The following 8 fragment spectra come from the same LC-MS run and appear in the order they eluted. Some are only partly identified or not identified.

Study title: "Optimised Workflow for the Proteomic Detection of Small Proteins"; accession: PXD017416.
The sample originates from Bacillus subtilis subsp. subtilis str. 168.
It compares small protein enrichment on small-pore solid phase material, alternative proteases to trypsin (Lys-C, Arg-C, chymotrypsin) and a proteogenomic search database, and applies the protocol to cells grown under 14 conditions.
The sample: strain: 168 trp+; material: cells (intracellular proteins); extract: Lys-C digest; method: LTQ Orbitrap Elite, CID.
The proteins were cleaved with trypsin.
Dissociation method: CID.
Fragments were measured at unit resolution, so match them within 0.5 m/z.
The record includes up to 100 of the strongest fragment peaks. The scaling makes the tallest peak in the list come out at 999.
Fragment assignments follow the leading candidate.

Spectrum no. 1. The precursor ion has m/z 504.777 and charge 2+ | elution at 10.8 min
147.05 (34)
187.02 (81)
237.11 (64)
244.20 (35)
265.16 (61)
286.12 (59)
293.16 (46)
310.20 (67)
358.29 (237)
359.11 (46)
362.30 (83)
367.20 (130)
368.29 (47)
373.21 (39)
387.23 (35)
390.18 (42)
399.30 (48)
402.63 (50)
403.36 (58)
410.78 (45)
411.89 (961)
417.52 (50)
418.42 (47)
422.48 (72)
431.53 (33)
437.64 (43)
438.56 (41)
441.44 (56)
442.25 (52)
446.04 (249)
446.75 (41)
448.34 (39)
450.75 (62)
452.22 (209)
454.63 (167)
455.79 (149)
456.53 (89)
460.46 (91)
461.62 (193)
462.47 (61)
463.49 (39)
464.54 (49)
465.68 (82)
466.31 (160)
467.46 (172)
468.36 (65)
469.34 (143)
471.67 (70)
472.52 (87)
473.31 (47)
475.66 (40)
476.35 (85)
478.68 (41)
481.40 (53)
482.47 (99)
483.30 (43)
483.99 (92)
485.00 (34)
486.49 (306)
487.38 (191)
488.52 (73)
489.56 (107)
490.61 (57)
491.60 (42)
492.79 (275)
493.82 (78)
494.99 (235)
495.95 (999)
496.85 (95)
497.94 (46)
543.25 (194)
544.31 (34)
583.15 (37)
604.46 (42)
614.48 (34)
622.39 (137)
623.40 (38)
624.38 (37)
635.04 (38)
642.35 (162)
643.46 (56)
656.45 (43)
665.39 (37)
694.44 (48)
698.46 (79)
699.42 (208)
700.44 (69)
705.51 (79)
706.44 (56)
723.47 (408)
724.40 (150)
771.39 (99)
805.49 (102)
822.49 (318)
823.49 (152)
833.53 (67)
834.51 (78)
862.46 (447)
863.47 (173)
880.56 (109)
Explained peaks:
ion	m/z
y1	147.05
b2	187.02
b3	286.12
y2-17	293.16
y2	310.20
y6^2	362.30
y3	367.20
y3 13C	368.29
b4	387.23
y7^2	411.89
y4	466.31
y8^2	476.35
precursor-18^2	495.95
b5	543.25
b5 13C	544.31
y5	622.39
y5 13C	623.40
b6	642.35
b6 13C	643.46
b7	699.42
b7 13C	700.44
y6-18	705.51
y6	723.47
y6 13C	724.40
y7-17	805.49
y7	822.49
y7 13C	823.49
b8	862.46
b8 13C	863.47
Proposed sequence: GEVTRVGYK - 99%
Chemical formula: C44H73N13O14 | Protein: Large ribosomal subunit protein uL24 (rplX, P0CI78) | Organism: Bacillus subtilis

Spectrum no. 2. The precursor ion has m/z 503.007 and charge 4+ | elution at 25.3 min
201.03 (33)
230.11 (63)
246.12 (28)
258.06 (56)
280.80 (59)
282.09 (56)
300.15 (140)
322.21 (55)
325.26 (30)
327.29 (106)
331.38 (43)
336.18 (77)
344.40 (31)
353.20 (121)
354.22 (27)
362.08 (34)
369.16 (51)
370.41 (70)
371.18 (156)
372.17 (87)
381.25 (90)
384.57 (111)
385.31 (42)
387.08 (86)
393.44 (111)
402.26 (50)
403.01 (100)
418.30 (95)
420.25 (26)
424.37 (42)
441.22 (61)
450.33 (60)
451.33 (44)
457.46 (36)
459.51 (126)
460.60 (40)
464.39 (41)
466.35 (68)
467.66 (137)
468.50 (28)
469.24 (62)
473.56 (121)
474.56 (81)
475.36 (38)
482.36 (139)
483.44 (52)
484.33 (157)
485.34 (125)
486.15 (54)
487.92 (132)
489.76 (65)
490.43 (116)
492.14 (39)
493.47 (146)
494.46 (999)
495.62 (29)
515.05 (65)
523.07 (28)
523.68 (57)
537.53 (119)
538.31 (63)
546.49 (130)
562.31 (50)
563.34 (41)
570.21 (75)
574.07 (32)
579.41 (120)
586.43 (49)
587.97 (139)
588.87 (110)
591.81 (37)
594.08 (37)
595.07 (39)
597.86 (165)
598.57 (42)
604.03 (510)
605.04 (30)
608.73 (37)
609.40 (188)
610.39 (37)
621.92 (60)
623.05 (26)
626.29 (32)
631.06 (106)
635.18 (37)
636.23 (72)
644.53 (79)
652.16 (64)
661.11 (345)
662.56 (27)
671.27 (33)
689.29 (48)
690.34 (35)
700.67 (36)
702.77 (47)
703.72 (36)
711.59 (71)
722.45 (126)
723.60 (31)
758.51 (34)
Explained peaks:
ion	m/z
y3	381.25
y7^2	418.30
y8^2	482.36
y4	494.46
y4 13C	495.62
y9^2	546.49
b10^2	587.97
y10^2	604.03
y5	609.40
y5 13C	610.39
y11^2	661.11
b6	689.29
y6	722.45
y6 13C	723.60
Proposed sequence: TVHSYTNDQQILDLPHK - 99%
Chemical formula: C88H137N25O29 | Protein: Glyceraldehyde-3-phosphate dehydrogenase 1 (gapA, P09124) | Organism: Bacillus subtilis

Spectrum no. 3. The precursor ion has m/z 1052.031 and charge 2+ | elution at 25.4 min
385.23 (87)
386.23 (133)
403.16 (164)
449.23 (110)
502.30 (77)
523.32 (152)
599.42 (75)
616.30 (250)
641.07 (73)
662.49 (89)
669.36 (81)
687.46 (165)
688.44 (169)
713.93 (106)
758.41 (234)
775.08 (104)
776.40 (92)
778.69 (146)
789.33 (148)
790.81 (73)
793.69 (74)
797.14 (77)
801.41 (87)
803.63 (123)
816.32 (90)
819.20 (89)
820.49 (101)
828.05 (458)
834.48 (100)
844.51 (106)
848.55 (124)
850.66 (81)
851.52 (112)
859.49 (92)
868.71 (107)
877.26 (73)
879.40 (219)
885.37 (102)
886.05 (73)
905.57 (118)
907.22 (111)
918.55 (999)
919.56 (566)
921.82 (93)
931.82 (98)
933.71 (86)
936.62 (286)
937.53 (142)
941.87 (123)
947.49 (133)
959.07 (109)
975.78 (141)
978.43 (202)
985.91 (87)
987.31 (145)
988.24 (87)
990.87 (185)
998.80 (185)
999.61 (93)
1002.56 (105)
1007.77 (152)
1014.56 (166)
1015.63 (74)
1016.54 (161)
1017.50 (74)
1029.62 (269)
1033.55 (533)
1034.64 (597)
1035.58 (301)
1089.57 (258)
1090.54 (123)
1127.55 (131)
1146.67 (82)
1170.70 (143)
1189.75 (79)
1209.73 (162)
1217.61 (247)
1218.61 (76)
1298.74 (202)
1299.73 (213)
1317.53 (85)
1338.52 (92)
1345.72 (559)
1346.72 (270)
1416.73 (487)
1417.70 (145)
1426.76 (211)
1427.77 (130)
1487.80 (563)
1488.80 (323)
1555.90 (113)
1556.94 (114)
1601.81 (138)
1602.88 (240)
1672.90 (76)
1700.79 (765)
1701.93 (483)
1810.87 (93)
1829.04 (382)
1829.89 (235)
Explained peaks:
ion	m/z
y3-18	385.23
y3-17	386.23
y3	403.16
b4	449.23
y4	502.30
y5-17	599.42
y5	616.30
y6-18	669.36
y6	687.46
y14^2	713.93
y7	758.41
y15^2	778.69
y16^2	828.05
a8	834.48
b8-18	844.51
y18^2	959.07
y19^2	1002.56
y10	1014.56
y10 13C	1015.63
b10	1089.57
b10 13C	1090.54
b11	1146.67
y11	1170.70
a12	1189.75
b12	1217.61
b12 13C	1218.61
y13	1298.74
b13	1345.72
b13 13C	1346.72
b14	1416.73
b14 13C	1417.70
y14	1426.76
y14 13C	1427.77
b15	1487.80
b15 13C	1488.80
y15	1555.90
y15 13C	1556.94
b16	1601.81
a17	1672.90
b17	1700.79
b17 13C	1701.93
b18-18	1810.87
b18	1829.04
b18 13C	1829.89
Proposed sequence: VSFDVEQGARGAQAANVQK(+57.02)A - 90%
Chemical formula: C88H143N29O31 | Protein: Cold shock protein CspC (cspC, P39158) | Organism: Bacillus subtilis

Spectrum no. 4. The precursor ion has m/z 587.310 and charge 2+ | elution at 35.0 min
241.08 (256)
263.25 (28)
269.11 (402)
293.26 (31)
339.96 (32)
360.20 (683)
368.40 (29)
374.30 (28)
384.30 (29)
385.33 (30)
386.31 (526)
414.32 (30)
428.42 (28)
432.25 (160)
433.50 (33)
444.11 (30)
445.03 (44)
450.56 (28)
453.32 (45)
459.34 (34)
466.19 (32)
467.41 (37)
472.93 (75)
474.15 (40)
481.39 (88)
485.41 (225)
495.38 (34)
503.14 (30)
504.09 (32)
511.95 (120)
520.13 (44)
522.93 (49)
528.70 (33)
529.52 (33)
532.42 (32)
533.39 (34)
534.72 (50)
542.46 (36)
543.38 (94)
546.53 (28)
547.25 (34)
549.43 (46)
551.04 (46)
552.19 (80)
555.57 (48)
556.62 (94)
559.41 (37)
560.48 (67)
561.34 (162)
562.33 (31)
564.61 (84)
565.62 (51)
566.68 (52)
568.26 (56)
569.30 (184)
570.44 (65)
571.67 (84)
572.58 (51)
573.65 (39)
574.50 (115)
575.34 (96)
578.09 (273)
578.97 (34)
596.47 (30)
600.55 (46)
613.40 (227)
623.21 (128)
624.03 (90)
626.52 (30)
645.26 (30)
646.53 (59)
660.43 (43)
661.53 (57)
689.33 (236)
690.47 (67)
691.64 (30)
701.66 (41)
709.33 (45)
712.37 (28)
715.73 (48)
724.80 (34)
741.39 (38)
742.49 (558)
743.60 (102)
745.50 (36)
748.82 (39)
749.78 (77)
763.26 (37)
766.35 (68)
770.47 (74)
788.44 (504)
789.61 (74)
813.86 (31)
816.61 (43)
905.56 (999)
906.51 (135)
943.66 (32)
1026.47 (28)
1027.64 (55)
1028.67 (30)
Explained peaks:
ion	m/z
a2	241.08
b2	269.11
y4	386.31
b3-18	414.32
b3	432.25
y5	485.41
a4	533.39
b4-18	543.38
b4	561.34
b4 13C	562.33
y6	613.40
b5	689.33
b5 13C	690.47
y7	742.49
y7 13C	743.60
b6-18	770.47
b6	788.44
b6 13C	789.61
y8	905.56
y8 13C	906.51
b9	1027.64
b9 13C	1028.67
Proposed sequence: (+26.02)-ELYEQVPAAK - 85% / none of these - 15%
Protein: Malonyl CoA-acyl carrier protein transacylase (fabD, P71019) | Organism: Bacillus subtilis

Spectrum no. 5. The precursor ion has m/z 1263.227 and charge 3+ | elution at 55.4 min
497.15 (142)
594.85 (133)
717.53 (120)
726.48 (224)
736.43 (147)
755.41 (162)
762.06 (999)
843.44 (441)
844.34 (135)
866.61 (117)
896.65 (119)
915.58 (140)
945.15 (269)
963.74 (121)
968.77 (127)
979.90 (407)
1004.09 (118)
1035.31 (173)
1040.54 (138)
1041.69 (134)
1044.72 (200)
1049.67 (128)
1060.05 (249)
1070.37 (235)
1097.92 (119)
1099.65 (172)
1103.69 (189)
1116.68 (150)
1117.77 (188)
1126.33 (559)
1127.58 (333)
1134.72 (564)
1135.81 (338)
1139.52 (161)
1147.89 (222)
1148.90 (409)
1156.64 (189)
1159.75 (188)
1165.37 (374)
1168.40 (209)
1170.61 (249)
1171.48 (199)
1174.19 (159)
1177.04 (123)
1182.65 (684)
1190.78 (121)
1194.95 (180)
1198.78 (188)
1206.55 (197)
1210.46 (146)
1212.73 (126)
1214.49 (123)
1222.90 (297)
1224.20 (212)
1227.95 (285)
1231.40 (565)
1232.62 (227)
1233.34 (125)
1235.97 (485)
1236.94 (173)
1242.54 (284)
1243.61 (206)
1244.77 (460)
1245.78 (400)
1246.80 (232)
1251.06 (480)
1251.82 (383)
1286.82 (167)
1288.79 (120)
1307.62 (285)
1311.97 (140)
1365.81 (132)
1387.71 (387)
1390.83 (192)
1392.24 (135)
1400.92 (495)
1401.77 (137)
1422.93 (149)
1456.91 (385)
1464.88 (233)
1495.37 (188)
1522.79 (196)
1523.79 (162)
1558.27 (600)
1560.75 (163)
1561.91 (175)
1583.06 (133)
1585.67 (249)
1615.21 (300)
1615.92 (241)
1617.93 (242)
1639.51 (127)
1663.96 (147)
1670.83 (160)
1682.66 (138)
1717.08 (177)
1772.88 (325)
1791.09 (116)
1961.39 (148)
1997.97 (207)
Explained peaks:
ion	m/z
y14^2	762.06
y15^2	843.44
y18^2	979.90
y19^2	1044.72
y10	1126.33
y21^2	1165.37
y31^3	1182.65
y22^2	1222.90
y23^2	1251.06
y24^2	1307.62
y25^2	1400.92
y26^2	1464.88
y14	1522.79
y14 13C	1523.79
y29^2	1615.21
b14-17	1682.66
y31^2	1772.88
Proposed sequence: EIWEDGEQWIGDQLETTAYPNGKPDLSEGEQHD as its M+1 isotope - 80% / EIWEDGEQ(+0.98)WIGDQLETTAYPNGKPDLSEGEQHD - 10% / none of these - 10%
The extra dalton could be deamidation or an isotope peak.
Protein: Molybdopterin synthase catalytic subunit (moaE, O31705) | Organism: Bacillus subtilis

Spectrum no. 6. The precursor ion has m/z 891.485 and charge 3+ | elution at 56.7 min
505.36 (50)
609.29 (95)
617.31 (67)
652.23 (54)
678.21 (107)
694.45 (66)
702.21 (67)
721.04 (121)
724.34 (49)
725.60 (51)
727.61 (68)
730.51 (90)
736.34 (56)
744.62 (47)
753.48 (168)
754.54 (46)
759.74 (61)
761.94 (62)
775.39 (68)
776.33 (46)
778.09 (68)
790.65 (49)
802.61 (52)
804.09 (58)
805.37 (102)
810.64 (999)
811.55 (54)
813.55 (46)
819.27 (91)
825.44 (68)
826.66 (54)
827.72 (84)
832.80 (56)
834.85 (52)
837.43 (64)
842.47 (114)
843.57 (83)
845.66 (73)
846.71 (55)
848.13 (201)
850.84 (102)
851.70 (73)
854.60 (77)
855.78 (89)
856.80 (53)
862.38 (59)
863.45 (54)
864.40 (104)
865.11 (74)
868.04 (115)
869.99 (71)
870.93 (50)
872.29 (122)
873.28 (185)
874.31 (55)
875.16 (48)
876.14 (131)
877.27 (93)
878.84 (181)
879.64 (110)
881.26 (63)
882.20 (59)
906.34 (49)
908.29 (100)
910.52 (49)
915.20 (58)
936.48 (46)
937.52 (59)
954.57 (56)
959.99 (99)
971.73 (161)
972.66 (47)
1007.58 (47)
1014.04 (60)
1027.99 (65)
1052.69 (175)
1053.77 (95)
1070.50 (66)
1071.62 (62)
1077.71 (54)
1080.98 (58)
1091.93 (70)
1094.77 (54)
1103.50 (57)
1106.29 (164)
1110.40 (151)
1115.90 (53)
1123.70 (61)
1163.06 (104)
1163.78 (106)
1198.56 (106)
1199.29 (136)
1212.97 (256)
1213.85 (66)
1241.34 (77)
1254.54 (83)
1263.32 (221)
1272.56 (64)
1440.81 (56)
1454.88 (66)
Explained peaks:
ion	m/z
y18^3	678.21
y19^3	721.04
y6	730.51
b6	753.48
b6 13C	754.54
y14^2	810.64
b15^2 or b7	850.84
y15^2	868.04
b8	937.52
y17^2	959.99
y8 or b17^2	971.73
b9	1052.69
b9 13C	1053.77
b19^2	1106.29
b10	1123.70
b20^2	1163.06
b21^2	1212.97
b22^2	1263.32
b13	1454.88
Proposed sequence: LELRQLPSDASEDFVQILRNVTK as its M+1 isotope - 90%
Chemical formula: C117H195N33O38 | Protein: PTS system fructose-specific EIIB component (levE, P26380) | Organism: Bacillus subtilis

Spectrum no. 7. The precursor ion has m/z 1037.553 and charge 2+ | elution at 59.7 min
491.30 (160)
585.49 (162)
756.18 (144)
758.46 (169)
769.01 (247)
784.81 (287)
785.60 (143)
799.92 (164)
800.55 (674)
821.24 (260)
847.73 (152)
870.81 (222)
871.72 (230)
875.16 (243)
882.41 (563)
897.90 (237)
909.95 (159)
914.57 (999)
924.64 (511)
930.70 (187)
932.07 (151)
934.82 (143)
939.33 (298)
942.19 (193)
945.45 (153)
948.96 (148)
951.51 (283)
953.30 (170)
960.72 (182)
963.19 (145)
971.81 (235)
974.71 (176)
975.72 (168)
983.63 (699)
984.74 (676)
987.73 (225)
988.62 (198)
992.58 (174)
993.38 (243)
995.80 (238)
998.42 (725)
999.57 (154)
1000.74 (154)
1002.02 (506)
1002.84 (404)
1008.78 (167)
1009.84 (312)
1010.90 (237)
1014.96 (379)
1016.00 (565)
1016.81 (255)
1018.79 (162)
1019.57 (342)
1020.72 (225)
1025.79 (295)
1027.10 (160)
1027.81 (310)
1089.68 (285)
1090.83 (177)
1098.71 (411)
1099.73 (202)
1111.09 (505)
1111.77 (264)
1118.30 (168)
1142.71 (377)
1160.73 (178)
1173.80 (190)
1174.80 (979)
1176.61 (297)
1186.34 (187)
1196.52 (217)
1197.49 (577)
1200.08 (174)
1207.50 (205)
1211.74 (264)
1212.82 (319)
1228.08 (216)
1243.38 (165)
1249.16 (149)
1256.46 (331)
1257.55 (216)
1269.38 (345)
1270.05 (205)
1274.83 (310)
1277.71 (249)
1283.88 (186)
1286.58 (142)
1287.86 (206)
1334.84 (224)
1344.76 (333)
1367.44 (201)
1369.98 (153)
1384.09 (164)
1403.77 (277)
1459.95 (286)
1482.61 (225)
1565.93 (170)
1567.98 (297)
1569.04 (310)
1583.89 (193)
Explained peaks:
ion	m/z
y4	491.30
y7	800.55
y8	914.57
y9	1027.81
b11-18	1142.71
b11	1160.73
y10	1174.80
b12	1274.83
y11	1287.86
y12	1344.76
y13	1459.95
b15-18	1565.93
b15	1583.89
Proposed sequence: TALETVDGLFLNPLVGE(+57.02)TK - 70% / none of these - 30%

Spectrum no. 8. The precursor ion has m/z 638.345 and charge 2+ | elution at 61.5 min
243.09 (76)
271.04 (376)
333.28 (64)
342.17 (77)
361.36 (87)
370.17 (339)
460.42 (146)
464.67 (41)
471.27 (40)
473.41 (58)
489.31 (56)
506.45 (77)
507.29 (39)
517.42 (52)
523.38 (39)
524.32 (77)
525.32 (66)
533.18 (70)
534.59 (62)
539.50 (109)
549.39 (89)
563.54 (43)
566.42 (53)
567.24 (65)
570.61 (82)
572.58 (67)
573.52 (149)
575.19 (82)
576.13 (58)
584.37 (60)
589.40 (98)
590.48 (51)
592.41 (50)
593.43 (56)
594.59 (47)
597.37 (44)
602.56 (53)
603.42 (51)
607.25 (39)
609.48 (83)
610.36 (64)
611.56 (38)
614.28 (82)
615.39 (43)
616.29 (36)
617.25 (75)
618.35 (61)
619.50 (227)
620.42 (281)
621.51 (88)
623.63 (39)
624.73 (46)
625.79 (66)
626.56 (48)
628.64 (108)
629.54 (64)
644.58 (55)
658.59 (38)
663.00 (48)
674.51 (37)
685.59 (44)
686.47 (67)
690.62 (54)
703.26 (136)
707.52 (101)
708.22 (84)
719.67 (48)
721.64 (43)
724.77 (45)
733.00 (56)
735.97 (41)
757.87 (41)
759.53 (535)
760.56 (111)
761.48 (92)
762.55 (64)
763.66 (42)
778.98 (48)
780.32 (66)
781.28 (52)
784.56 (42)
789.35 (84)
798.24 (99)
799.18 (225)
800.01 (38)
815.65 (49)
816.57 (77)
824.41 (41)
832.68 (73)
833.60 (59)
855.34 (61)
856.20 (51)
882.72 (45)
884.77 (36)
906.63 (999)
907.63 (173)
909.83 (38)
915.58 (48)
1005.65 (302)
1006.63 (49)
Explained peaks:
ion	m/z
b2	271.04
a3	342.17
y3	361.36
b3	370.17
y4	460.42
a4	489.31
y5	573.52
b5-18	614.28
b5-18 13C	615.39
y6	644.58
b6	703.26
y7	759.53
y7 13C	760.56
y8	906.63
y8 13C	907.63
b8	915.58
y9	1005.65
y9 13C	1006.63
Proposed sequence: (+26.02)-EDVFDAIVTLK - 90%
Protein: Methylthioribose-1-phosphate isomerase (mtnA, O31662) | Organism: Bacillus subtilis